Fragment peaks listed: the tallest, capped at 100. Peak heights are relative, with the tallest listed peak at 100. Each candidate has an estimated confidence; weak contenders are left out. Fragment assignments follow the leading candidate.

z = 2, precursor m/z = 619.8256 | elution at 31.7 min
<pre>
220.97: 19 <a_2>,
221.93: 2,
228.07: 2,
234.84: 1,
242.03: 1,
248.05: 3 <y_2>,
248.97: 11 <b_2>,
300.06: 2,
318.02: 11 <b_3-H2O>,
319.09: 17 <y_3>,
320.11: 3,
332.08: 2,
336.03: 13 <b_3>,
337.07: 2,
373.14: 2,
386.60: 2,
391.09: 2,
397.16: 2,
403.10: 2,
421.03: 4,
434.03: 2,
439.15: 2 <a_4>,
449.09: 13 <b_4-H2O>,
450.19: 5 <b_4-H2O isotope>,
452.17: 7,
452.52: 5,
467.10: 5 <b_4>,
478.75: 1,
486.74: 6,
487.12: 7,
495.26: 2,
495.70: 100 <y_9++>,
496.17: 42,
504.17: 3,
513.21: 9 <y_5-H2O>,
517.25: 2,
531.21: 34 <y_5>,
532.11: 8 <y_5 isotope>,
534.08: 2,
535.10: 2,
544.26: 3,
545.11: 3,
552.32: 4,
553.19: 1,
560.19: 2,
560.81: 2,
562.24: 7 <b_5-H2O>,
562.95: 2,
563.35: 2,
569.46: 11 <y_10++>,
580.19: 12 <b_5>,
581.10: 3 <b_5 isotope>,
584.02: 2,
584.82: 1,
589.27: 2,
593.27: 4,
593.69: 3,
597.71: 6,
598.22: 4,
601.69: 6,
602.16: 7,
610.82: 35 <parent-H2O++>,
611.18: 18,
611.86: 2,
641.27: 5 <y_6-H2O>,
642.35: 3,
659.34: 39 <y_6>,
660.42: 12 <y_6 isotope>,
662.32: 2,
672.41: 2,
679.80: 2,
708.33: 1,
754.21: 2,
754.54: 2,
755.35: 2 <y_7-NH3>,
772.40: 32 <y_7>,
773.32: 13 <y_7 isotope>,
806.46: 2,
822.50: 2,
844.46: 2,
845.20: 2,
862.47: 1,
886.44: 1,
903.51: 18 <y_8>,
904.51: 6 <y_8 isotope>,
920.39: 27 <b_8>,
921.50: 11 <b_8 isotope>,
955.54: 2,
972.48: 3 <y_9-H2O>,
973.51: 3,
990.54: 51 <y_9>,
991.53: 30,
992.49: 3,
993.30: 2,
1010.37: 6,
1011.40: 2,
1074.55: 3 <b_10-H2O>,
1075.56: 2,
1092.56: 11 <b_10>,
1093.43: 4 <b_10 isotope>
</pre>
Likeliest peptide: TFSMIKPDATK (prob. 0.99)
Mods: none
Formula: C55H91N13O17S
Calculated monoisotopic mass: 1237.6377 Da
Mass error: -0.8 ppm
Explained intensity: 68%
Bonds covered: 9 of 10
Observed mass: 1237.637 Da

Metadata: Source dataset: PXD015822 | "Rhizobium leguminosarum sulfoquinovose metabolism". The sample is from Rhizobium cf. leguminosarum. The sample: material: whole cell lysate; treatment: sulfoquinovose. Digest: trypsin. Acquisition details: instrument LTQ Orbitrap Elite, fragmentation CID. The fragment scans are low resolution (about ±0.5 m/z).